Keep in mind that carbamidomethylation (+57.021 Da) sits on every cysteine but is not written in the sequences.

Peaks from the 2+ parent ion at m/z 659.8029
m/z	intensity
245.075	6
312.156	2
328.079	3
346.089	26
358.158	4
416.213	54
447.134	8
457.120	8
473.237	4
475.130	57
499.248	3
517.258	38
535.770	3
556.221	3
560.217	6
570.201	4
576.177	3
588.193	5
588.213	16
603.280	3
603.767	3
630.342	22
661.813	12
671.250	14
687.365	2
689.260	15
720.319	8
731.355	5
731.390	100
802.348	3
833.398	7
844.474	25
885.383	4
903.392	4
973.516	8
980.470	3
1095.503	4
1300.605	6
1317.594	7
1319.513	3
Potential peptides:
#1 DDDEITITPGDK, 99%
Molecular formula: C54H87N13O25
Precursor error: -1.8 ppm
Intensity explained: 84%
Bonds covered: 6 of 11
Order taken from the database: P9-K12
Annotated peaks: {"245.075": "DE internal", "328.079": "b3-H2O", "346.089": "b3", "358.158": "DEI internal", "416.213": "y4", "447.134": "a4", "457.120": "b4-H2O", "475.130": "b4", "499.248": "y5-H2O", "517.258": "y5", "535.770": "y10-H2O²⁺", "560.217": "a5", "570.201": "b5-H2O", "588.213": "b5", "630.342": "y6", "671.250": "b6-H2O", "689.260": "b6", "731.390": "y7", "802.348": "b7", "844.474": "y8", "885.383": "b8-H2O", "903.392": "b8", "973.516": "y9"}

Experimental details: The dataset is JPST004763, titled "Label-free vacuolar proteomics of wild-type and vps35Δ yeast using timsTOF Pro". Taxon: Saccharomyces cerevisiae. Proteolysis was carried out with trypsin. Spectrometer: timsTOF Pro.